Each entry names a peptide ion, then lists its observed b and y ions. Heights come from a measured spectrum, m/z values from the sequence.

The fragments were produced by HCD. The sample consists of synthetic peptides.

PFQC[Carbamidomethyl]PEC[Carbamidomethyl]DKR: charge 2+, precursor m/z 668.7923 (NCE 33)
175.12  23 y1
245.13  40 b2
303.21  77 y2
373.19  42 b3
402.69  6 y6++
418.24  3 y3
482.70  8 y7++
533.22  16 b4
546.73  11 y8++
578.27  8 y4
620.27  17 y9++
707.31  4 y5
759.31  1 b6
804.37  100 y6
919.34  1 b7
964.40  65 y7
1034.37  12 b8
1092.46  36 y8
1162.47  1 b9
1239.52  16 y9

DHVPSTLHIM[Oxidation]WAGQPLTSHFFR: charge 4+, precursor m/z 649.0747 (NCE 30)
175.12  5 y1
253.09  100 b2
303.66  4 y4++
322.19  4 y2
347.18  4 y5++
352.16  70 b3
397.70  5 y6++
444.22  7 b8++
454.24  2 y7++
468.90  2 b12+++
469.26  7 y3
487.90  1 b13+++
500.76  2 b9++
502.77  42 y8++
530.59  2 b14+++
574.28  3 b10++
595.31  3 y10++
606.31  10 y4
615.31  3 y15+++
630.83  2 y11++
634.32  2 b17+++
667.32  4 b11++
686.68  2 y17+++
693.35  16 y5
702.84  6 b12++
723.87  4 y12++
731.35  9 b13++
748.05  36 y19+++
750.38  3 b7
781.07  4 y20+++
794.39  36 y6
795.38  33 b14++
797.39  4 y13++
853.93  2 y14++
907.48  6 y7
922.46  2 y15++
1004.53  32 y8
1189.61  5 y10

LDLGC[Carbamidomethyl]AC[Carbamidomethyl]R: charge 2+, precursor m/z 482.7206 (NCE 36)
175.12  15 y1
229.12  27 b2
283.61  2 y4++
312.12  1 y5++
335.15  6 y2
406.19  18 y3
566.22  25 y4
623.24  100 y5
736.32  61 y6
851.35  46 y7

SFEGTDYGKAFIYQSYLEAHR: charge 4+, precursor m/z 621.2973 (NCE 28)
175.12  12 y1
209.12  2 y5+++
235.11  91 b2
312.18  12 y2
313.17  10 y5++
364.15  11 b3
383.21  19 y3
394.71  10 y6++
438.22  14 y7++
502.25  13 y8++
512.26  42 y4
583.78  26 y9++
615.98  17 y15+++
625.34  50 y5
640.33  8 y10++
654.32  8 y16+++
658.81  4 b12++
688.01  10 y17+++
707.01  66 y18+++
713.86  4 y11++
749.38  6 y12++
750.03  100 y19+++
788.40  29 y6
799.05  6 y20+++
804.37  6 b14++
813.43  3 y13++
841.94  14 y14++
875.44  60 y7
923.47  8 y15++
980.98  5 y16++
1003.50  20 y8
1031.51  4 y17++
1166.56  8 y9
1203.53  3 b11
1316.62  2 b12

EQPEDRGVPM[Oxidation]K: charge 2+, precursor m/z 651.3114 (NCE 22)
147.11  4 y1
258.11  40 b2
391.20  82 y3
484.20  3 b4
522.76  100 y9++
586.79  36 y10++
599.23  12 b5
703.39  16 y6
911.42  65 b8
1044.51  67 y9

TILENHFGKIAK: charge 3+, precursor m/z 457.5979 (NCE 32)
147.11  69 y1
215.14  67 b2
218.15  40 y2
331.23  7 y3
400.74  5 y7++
457.27  58 b4
457.76  49 y8++
516.35  22 y5
522.29  24 y9++
578.83  100 y10++
663.42  36 y6
914.52  15 y8
1043.56  6 y9

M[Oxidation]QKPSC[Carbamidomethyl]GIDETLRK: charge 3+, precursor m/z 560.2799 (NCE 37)
147.11  26 y1
276.10  15 b2
303.21  8 y2
381.21  9 y6++
403.17  5 b7++
404.20  7 b3
416.30  8 y3
517.35  29 y4
638.32  22 y11++
646.39  36 y5
702.37  9 y12++
761.42  100 y6
805.33  19 b7
874.50  8 y7
931.52  17 y8
1091.55  7 y9
1178.58  8 y10
1275.64  5 y11